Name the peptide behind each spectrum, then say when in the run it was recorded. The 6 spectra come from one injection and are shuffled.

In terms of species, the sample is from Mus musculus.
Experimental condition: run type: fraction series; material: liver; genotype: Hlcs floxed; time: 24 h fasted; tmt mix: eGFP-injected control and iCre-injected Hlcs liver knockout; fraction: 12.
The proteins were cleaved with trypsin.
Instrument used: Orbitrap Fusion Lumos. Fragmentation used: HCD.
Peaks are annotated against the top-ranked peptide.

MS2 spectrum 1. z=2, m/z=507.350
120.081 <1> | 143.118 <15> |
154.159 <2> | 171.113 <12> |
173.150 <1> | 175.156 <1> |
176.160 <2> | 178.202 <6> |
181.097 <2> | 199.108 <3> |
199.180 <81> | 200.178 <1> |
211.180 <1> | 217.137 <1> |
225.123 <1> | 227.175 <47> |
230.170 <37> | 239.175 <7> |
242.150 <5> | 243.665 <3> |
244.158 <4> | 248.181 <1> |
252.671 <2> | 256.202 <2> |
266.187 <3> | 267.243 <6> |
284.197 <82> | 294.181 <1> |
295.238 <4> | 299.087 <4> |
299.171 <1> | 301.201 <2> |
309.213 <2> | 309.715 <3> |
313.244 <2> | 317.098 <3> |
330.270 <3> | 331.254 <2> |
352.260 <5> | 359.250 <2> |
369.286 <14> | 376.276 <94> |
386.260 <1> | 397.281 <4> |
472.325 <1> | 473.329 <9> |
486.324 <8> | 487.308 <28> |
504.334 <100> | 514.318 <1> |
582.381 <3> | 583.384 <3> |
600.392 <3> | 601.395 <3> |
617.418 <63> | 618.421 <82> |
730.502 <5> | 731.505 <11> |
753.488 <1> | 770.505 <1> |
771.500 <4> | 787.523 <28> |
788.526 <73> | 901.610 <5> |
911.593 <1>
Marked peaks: 376.276 is y1 +K(tmt) | 504.334 is y2 +Q | 617.418 is y3 +L | 730.502 is y4 +L | 787.523 is y5 +G | 227.175 is b2 +LL | 284.197 is b3 +G | 397.281 is b4 +L | 359.250 is y1-NH3 | 486.324 is y2-H2O | 487.308 is y2-NH3 | 600.392 is y3-NH3 | 770.505 is y5-NH3 | 266.187 is b3-H2O | 199.180 is a2 | 256.202 is a3 | 369.286 is a4 | 143.118 is int. LG-CO | 171.113 is int. LG | 242.150 is int. LQ | 230.170 is whole tag
Candidates, best first:
#1 LLGLLQK(tmt): very strong
Retention time: 58.3 min

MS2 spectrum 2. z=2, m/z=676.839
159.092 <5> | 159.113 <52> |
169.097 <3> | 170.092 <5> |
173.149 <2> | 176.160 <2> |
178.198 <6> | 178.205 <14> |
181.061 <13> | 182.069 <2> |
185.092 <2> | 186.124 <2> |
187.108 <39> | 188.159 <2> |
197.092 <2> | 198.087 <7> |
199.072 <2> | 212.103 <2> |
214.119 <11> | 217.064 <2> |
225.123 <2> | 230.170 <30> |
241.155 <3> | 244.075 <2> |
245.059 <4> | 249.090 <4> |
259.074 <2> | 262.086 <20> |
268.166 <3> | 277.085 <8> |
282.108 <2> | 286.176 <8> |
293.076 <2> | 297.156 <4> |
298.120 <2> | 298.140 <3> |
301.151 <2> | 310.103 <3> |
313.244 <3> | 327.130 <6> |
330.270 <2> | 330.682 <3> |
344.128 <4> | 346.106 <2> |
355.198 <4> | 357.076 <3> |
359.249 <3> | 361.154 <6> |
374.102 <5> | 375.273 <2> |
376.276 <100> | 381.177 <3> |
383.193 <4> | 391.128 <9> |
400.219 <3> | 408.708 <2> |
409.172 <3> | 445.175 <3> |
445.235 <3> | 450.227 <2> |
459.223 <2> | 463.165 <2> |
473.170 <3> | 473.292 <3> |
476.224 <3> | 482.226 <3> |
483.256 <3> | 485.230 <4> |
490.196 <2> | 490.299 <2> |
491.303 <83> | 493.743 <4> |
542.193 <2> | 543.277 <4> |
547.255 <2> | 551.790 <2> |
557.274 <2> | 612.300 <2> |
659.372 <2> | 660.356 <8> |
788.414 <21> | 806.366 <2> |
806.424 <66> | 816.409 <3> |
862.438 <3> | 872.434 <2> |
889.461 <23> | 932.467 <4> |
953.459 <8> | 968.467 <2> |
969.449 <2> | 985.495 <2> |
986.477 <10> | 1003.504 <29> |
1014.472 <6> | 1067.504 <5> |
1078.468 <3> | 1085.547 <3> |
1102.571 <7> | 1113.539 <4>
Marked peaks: 376.276 is y1 +K(tmt) | 491.303 is y2 +D | 806.424 is y4 +EW | 953.459 is y5 +M(ox) | 1067.504 is y6 +N | 187.108 is b2 +SV | 286.176 is b3 +V | 400.219 is b4 +N | 547.255 is b5 +M(ox) | 359.249 is y1-NH3 | 473.292 is y2-H2O | 659.372 is y3-H2O | 660.356 is y3-NH3 | 788.414 is y4-H2O | 889.461 is y5-CH4SO | 1003.504 is y6-CH4SO | 1102.571 is y7-CH4SO | 169.097 is b2-H2O | 268.166 is b3-H2O | 383.193 is b4-NH3 | 483.256 is b5-CH4SO | 612.300 is b6-CH4SO | 159.113 is a2 | 186.124 is int. VN-CO | 214.119 is int. VN | 249.090 is int. M(ox)E-CO | 259.074 is int. M(ox)E-H2O | 262.086 is int. NM(ox) | 277.085 is int. M(ox)E | 361.154 is int. VNM(ox) | 391.128 is int. NM(ox)E | 463.165 is int. M(ox)EW | 490.196 is int. VNM(ox)E | 159.092 is Imm-W | 230.170 is whole tag
Candidates, best first:
#1 SVVNM(ox)EWDK(tmt): very strong
Retention time: 44.1 min

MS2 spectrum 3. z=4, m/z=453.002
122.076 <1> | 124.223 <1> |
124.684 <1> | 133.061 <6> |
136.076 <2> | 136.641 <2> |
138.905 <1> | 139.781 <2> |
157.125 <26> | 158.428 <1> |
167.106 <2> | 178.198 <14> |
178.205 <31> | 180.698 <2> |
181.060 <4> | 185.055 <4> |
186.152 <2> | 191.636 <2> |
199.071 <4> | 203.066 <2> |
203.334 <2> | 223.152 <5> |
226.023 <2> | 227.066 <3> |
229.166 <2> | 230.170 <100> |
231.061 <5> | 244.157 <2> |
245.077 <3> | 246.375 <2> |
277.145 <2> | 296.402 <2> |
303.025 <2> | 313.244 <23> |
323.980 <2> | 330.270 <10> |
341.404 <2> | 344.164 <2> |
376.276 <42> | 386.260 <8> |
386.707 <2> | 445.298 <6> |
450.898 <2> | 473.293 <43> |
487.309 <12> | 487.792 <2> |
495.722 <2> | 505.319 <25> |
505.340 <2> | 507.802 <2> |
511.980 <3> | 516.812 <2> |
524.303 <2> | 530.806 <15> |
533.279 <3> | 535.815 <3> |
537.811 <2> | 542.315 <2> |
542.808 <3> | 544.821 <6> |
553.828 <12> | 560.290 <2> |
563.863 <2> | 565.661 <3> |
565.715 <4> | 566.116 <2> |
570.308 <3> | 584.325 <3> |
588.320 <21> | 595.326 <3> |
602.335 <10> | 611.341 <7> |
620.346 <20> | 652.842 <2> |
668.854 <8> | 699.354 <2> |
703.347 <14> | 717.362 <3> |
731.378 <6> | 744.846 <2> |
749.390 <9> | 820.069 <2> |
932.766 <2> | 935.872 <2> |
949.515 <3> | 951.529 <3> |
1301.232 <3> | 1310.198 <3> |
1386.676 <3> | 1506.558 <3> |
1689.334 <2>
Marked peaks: 376.276 is y1 +K(tmt) | 505.319 is y2 +E | 620.346 is y3 +D | 749.390 is y4 +E | 553.828 is y5^2 +K(tmt) | 611.341 is y6^2 +D | 668.854 is y7^2 +D | 473.293 is b2 +DK(tmt) | 588.320 is b3 +D | 703.347 is b4 +D | 530.806 is b5^2 +K(tmt) | 595.326 is b6^2 +E | 652.842 is b7^2 +D | 717.362 is b8^2 +E | 487.309 is y2-H2O | 244.157 is y2-H2O^2 | 602.335 is y3-H2O | 731.378 is y4-H2O | 544.821 is y5-H2O^2 | 570.308 is b3-H2O | 445.298 is a2 | 203.066 is int. DD-CO | 227.066 is int. ED-H2O | 231.061 is int. DD | 245.077 is int. ED | 230.170 is whole tag
Candidates, best first:
#1 DK(tmt)DDK(tmt)EDEK(tmt): very strong
Retention time: 24.5 min

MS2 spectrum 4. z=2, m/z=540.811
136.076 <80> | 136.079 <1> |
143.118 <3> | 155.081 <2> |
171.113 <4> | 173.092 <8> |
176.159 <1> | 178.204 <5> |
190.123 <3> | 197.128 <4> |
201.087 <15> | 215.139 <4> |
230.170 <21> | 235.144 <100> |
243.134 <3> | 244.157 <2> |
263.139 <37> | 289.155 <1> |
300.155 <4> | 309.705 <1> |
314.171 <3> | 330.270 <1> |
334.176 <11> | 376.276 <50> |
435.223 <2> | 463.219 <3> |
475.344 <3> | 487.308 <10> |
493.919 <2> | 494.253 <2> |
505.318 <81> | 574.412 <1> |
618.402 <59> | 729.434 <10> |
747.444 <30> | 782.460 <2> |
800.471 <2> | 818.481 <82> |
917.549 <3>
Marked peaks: 376.276 is y1 +K(tmt) | 505.318 is y2 +E | 618.402 is y3 +I | 747.444 is y4 +E | 818.481 is y5 +A | 917.549 is y6 +V | 263.139 is b2 +YV | 334.176 is b3 +A | 463.219 is b4 +E | 487.308 is y2-H2O | 729.434 is y4-H2O | 800.471 is y5-H2O | 235.144 is a2 | 435.223 is a4 | 143.118 is int. VA-CO | 171.113 is int. VA | 173.092 is int. AE-CO | 201.087 is int. AE | 215.139 is int. EI-CO | 243.134 is int. EI | 300.155 is int. VAE | 314.171 is int. AEI | 136.076 is Imm-Y | 230.170 is whole tag
Candidates, best first:
#1 YVAEIEK(tmt): very strong
Retention time: 36.1 min

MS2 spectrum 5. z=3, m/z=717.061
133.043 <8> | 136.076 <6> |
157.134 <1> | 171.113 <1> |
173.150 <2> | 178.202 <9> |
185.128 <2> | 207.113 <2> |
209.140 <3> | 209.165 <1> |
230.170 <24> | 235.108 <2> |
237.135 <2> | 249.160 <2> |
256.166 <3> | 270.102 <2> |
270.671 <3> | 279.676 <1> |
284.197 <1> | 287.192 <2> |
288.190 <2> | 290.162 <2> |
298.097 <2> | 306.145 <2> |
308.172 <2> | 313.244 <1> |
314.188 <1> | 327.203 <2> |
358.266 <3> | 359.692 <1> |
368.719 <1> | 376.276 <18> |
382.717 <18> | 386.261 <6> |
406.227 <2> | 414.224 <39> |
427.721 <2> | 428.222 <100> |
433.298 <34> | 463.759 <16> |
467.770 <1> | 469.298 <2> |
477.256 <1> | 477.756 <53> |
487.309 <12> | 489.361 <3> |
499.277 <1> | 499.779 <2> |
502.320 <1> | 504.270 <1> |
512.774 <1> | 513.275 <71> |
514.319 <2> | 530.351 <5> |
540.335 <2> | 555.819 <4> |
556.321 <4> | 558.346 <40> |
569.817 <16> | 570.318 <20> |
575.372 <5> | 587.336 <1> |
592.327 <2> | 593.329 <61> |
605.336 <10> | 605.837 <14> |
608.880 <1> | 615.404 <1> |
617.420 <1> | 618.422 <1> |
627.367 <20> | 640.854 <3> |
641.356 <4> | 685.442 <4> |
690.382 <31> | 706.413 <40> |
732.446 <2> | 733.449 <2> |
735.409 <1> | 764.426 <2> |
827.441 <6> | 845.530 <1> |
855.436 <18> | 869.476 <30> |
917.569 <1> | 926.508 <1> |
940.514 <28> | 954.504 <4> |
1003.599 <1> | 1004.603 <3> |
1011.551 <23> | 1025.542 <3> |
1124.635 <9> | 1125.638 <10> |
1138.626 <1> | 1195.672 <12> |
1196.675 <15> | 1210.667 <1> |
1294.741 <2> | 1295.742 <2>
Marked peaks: 376.276 is y1 +K(tmt) | 433.298 is y2 +G | 593.329 is y3 +C(cam) | 706.413 is y4 +L | 869.476 is y5 +Y | 940.514 is y6 +A | 1011.551 is y7 +A | 1124.635 is y8 +L | 1195.672 is y9 +A | 1294.741 is y10 +V | 287.192 is b1 +(tmt)-G | 386.261 is b2 +V | 487.309 is b3 +T | 558.346 is b4 +A | 855.436 is b6 +C(cam)H | 428.222 is b6^2 | 954.504 is b7 +V | 477.756 is b7^2 | 1025.542 is b8 +A | 513.275 is b8^2 | 1138.626 is b9 +L | 569.817 is b9^2 | 605.336 is b10^2 +A | 640.854 is b11^2 +A | 469.298 is b3-H2O | 540.335 is b4-H2O | 504.270 is b8-H2O^2 | 358.266 is a2 | 530.351 is a4 | 827.441 is a6 | 926.508 is a7 | 157.134 is int. AL-CO | 171.113 is int. VA | 185.128 is int. AL | 207.113 is int. AY-CO | 209.140 is int. HV-CO | 235.108 is int. AY | 237.135 is int. HV | 256.166 is int. ALA | 270.102 is int. C(cam)H-CO | 284.197 is int. VAL | 298.097 is int. C(cam)H | 306.145 is int. AAY | 308.172 is int. HVA | 327.203 is int. ALAA | 133.043 is Imm-C(cam) | 136.076 is Imm-Y | 230.170 is whole tag | 570.318 is b9^2 isotope | 605.837 is b10^2 isotope | 641.356 is b11^2 isotope | 1125.638 is y8 isotope | 1196.675 is y9 isotope
Candidates, best first:
#1 (tmt)-GVTAC(cam)HVALAAYLC(cam)GK(tmt): very strong
Retention time: 59.9 min

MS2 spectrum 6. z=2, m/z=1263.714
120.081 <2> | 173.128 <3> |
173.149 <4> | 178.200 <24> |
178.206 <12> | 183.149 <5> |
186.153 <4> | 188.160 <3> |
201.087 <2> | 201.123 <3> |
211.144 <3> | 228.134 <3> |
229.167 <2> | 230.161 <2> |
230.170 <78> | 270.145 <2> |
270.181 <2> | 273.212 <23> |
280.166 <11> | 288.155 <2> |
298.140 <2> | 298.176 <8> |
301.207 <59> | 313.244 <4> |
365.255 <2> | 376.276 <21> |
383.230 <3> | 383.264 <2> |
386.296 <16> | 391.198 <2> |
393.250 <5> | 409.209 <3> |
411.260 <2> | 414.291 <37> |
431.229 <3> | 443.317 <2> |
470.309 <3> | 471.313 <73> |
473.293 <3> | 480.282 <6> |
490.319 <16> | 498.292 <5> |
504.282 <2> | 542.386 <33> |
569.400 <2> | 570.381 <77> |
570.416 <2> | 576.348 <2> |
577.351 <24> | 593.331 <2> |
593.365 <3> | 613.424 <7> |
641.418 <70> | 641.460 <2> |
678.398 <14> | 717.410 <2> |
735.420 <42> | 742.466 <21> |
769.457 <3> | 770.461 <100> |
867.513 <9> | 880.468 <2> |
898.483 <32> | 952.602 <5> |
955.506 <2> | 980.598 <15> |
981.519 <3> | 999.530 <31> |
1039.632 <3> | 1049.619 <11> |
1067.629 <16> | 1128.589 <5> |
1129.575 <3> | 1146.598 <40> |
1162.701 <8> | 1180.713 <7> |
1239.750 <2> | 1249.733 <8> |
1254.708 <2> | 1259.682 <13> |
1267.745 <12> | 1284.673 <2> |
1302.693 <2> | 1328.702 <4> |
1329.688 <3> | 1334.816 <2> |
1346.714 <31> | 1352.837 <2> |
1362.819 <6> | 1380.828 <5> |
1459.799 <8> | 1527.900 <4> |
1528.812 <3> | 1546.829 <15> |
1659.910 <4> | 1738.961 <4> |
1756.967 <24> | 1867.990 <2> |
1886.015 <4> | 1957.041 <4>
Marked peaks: 376.276 is y1 +K(tmt) | 490.319 is y2 +N | 577.351 is y3 +S | 678.398 is y4 +T | 735.420 is y5 +G | 898.483 is y6 +Y | 999.530 is y7 +T | 1146.598 is y8 +F | 1259.682 is y9 +I | 1346.714 is y10 +S | 1459.799 is y11 +I | 1546.829 is y12 +S | 1659.910 is y13 +L | 1756.967 is y14 +P | 1886.015 is y15 +E | 1957.041 is y16 +A | 301.207 is b1 +(tmt)-A | 414.291 is b2 +I | 471.313 is b3 +G | 570.381 is b4 +V | 641.418 is b5 +A | 770.461 is b6 +E | 867.513 is b7 +P | 980.598 is b8 +L | 1067.629 is b9 +S | 1180.713 is b10 +I | 1267.745 is b11 +S | 1380.828 is b12 +I | 1527.900 is b13 +F | 473.293 is y2-NH3 | 717.410 is y5-H2O | 880.468 is y6-H2O | 981.519 is y7-H2O | 1128.589 is y8-H2O | 1129.575 is y8-NH3 | 1328.702 is y10-H2O | 1329.688 is y10-NH3 | 1528.812 is y12-H2O | 1738.961 is y14-H2O | 1867.990 is y15-H2O | 1049.619 is b9-H2O | 1162.701 is b10-H2O | 1249.733 is b11-H2O | 1362.819 is b12-H2O | 273.212 is a1 | 386.296 is a2 | 443.317 is a3 | 542.386 is a4 | 613.424 is a5 | 742.466 is a6 | 952.602 is a8 | 1039.632 is a9 | 1239.750 is a11 | 1352.837 is a12 | 1254.708 is parent-H2O^2 | 173.128 is int. LS-CO | 183.149 is int. PL-CO | 201.087 is int. AE | 201.123 is int. LS | 211.144 is int. PL | 228.134 is int. GVA | 270.145 is int. SIS-H2O | 270.181 is int. IGV | 280.166 is int. PLS-H2O | 288.155 is int. SIS | 298.140 is int. AEP | 298.176 is int. PLS | 411.260 is int. PLSI | 498.292 is int. PLSIS | 120.081 is Imm-F | 230.170 is whole tag
Candidates, best first:
#1 (tmt)-AIGVAEPLSISIFTYGTSNK(tmt): very strong
Retention time: 73.3 min